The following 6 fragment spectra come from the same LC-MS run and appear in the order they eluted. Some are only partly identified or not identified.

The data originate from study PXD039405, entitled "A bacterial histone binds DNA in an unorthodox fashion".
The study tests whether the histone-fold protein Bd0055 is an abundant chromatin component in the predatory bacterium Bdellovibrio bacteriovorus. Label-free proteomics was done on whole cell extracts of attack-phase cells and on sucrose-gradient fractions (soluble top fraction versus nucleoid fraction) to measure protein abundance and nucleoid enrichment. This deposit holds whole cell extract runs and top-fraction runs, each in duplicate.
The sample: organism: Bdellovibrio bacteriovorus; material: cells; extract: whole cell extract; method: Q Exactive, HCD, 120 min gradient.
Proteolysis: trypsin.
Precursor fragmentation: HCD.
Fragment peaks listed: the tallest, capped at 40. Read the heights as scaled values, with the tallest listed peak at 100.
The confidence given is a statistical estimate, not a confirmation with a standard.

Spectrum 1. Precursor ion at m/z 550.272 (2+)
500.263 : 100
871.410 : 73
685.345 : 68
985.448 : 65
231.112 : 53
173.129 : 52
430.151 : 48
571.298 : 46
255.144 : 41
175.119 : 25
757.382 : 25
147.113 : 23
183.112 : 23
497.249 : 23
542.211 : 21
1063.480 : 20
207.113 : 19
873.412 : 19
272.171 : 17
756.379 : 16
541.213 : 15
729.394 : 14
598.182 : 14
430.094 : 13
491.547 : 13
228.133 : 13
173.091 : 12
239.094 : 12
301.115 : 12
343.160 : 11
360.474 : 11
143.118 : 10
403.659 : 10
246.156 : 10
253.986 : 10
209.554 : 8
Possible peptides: {"INDANAPMPR picked at isotope +1": "secure, 99%"}
Calculated monoisotopic mass: 1097.5288 Da | Observed mass: 1098.529 Da (M+1 peak)
Labelled peaks:
500.26 y(4)
871.41 y(8)
685.35 y(6)
985.45 y(9)
571.30 y(5)
255.14 y(2)-NH3
175.12 y(1)
757.38 y(7) 13C
272.17 y(2)
756.38 y(7)
228.13 b(2)
301.12 internal NDA
343.16 b(3)

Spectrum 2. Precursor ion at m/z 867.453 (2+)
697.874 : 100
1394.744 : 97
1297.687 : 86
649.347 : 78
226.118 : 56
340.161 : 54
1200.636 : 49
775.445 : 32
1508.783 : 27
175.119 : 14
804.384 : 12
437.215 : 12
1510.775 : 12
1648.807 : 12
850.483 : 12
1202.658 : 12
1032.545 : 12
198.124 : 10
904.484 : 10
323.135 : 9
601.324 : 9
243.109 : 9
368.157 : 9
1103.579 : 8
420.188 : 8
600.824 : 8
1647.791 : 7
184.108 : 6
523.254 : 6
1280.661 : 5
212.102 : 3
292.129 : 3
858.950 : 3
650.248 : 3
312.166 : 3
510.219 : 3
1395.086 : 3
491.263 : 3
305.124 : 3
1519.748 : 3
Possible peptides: {"PQNPPPAQEPNYLLR": "secure, 99%"}
Calculated monoisotopic mass: 1732.8897 Da | Protein's organism: Bdellovibrio bacteriovorus | Observed mass: 1732.891 Da
Labelled peaks:
697.87 y(12)++
1394.74 y(12)
1297.69 y(11)
649.35 y(11)++
226.12 b(2)
340.16 b(3)
1200.64 y(10)
775.45 y(6)
1508.78 y(13)
175.12 y(1)
437.22 b(4)
1032.55 y(8)
198.12 a(2)
904.48 y(7)
323.14 b(3)-NH3
601.32 y(10)++ 13C
243.11 internal QN
1103.58 y(9)
420.19 b(4)-NH3
600.82 y(10)++
184.11 internal NP-CO
523.25 internal PPAQE
1280.66 y(11)-NH3
212.10 internal NP
312.17 a(3)
491.26 internal PPPAQ

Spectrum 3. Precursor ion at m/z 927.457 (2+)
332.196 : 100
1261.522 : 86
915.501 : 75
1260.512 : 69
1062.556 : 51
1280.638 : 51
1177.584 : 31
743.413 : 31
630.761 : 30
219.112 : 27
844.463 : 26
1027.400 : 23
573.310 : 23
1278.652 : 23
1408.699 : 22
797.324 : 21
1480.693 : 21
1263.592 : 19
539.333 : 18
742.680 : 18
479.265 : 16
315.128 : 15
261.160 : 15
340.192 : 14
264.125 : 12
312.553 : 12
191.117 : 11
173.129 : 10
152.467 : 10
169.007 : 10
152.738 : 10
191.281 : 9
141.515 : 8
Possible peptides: {"ISSSAETDFATAVNGNLR picked at isotope +1": "probable, 90%"}
Calculated monoisotopic mass: 1851.8963 Da | Protein's organism: Bdellovibrio bacteriovorus | Observed mass: 1852.899 Da (M+1 peak)
Labelled peaks:
915.50 y(9)
1062.56 y(10)
1177.58 y(11)
743.41 y(7)
844.46 y(8)
573.31 y(5)
1278.65 y(12)
173.13 a(2)

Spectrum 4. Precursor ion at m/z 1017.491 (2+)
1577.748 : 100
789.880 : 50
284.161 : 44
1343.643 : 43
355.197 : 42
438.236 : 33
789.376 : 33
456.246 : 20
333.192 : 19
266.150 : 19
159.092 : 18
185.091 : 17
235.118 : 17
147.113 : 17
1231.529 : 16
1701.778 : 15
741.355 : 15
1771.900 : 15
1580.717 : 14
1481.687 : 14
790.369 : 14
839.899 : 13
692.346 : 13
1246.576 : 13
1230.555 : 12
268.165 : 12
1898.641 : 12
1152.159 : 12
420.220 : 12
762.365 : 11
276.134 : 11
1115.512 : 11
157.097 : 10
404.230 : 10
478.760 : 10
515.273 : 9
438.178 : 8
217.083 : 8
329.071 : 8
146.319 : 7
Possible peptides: {"SPVATPHLDYNFASEAWK picked at isotope +1": "secure, 99%"}
Calculated monoisotopic mass: 2031.9690 Da | Protein's organism: Bdellovibrio bacteriovorus | Observed mass: 2032.967 Da (M+1 peak)
Labelled peaks:
1577.75 y(13)
789.88 y(13)++ 13C
284.16 b(3)
1343.64 y(11)
355.20 b(4)
438.24 b(5)-H2O
789.38 y(13)++
456.25 b(5)
333.19 y(2)
266.15 b(3)-H2O
159.09 Imm-W
185.09 b(2)
235.12 internal PH
147.11 y(1)
839.90 y(14)++
1230.56 y(10)
268.17 internal PVA
1115.51 y(9)
157.10 a(2)
404.23 y(3)
217.08 internal SE

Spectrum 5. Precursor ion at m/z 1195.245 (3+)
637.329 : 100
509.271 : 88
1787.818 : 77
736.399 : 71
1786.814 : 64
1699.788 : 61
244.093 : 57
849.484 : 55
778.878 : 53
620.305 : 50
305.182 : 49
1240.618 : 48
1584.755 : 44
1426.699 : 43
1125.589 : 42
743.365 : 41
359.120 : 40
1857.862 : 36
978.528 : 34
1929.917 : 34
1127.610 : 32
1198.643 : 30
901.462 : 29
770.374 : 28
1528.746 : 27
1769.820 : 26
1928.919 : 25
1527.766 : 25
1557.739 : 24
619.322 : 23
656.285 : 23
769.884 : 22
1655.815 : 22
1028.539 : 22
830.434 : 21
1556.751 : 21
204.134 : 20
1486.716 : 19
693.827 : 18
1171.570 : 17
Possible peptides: {"NEDPTVGTK[Carboxymethyl]ATSAGVAVAASNGTWDFELVQGFTGK": "favoured, 65%"}
Observed mass: 3582.713 Da
Labelled peaks:
637.33 y(6)
509.27 y(5)
736.40 y(7)
244.09 b(2)
849.48 y(8)
620.31 y(6)-NH3
305.18 y(3)
1240.62 y(11)
1584.76 y(14)
1426.70 y(12)
1125.59 y(10)
359.12 b(3)
978.53 y(9)
770.37 b(16)-H2O++
1557.74 b(16)
619.32 y(6)-H2O
656.29 b(6)
204.13 y(2)

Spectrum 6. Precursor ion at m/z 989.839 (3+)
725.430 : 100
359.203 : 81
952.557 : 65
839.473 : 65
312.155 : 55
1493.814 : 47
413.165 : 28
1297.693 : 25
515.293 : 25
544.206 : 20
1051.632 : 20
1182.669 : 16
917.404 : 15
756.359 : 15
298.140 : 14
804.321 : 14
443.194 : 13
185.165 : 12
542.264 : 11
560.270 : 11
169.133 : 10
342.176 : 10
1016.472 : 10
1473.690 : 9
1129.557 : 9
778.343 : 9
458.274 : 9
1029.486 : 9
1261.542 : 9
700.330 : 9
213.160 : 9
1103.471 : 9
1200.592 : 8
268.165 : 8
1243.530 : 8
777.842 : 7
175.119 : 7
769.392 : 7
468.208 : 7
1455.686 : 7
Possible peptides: {"VLPAEDMPYLADGTPVDMVLNPLGVPSR picked at isotope +1": "secure, 99%"}
Calculated monoisotopic mass: 2965.4929 Da | Protein's organism: Bdellovibrio bacteriovorus | Observed mass: 2966.495 Da (M+1 peak)
Labelled peaks:
725.43 y(7)
359.20 y(3)
952.56 y(9)
839.47 y(8)
312.16 internal PVD
1493.81 y(14)
413.17 internal PAED
1297.69 y(12)
515.29 y(5)
544.21 internal PAEDM
1051.63 y(10)
1182.67 y(11)
756.36 b(7)
298.14 internal PAE
443.19 internal PVDM
185.17 a(2)
542.26 internal PVDMV
560.27 internal PYLAD
342.18 y(3)-NH3
1016.47 b(9)
1473.69 b(14)
1129.56 b(10)
458.27 y(4)
213.16 b(2)
1200.59 b(11)
268.17 internal PLG
175.12 y(1)
1455.69 b(14)-H2O